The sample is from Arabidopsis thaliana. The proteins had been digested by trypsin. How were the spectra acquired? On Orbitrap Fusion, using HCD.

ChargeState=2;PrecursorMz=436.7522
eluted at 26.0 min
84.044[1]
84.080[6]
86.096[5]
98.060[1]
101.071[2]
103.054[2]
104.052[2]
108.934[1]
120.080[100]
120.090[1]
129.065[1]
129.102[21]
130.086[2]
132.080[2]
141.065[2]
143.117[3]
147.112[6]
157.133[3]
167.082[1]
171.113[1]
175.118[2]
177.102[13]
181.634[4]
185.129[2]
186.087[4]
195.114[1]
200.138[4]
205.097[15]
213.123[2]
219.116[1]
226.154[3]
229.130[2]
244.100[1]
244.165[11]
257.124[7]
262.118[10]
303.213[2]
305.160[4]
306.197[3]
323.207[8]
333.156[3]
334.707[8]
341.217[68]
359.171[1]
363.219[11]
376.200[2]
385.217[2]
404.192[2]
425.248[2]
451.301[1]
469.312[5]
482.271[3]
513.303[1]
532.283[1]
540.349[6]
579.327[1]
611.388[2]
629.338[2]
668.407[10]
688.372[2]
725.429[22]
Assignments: 147.112 y1+ | 244.165 y2+ | 341.217 y3+ | 469.312 y4+ | 540.349 y5+ | 611.388 y6+ | 306.197 y6++ | 668.407 y7+ | 334.707 y7++ | 725.429 y8+ | 363.219 y8++ | 205.097 b2+ | 262.118 b3+ | 333.156 b4+ | 404.192 b5+ | 532.283 b6+ | 629.338 b7+ | 129.102 y1-H2O+ | 130.086 y1-NH3+ | 226.154 y2-H2O+ | 323.207 y3-H2O+ | 451.301 y4-H2O+ | 177.102 a2+ | 305.160 a4+ | 376.200 a5+ | 101.071 internal GA-CO | 129.065 internal GA | 186.087 internal GGA | 195.114 internal PP | 200.138 internal AK | 257.124 internal GGAA | 84.080 Imm-K-NH3 | 120.080 Imm-F
Likeliest peptide: FGGAAKPPK [near certain, 99%]
Molecular formula: C41H65N11O10
Calculated monoisotopic mass: 871.4916 Da
Intensity explained: 87%
Bonds covered: 8 of 8
Protein match: Phosphoribulokinase, chloroplastic (At1g32060, P25697)
Location: 74-82
Organism: Arabidopsis thaliana
Neutral mass: 871.490 Da
Termini: one end was not made by the enzyme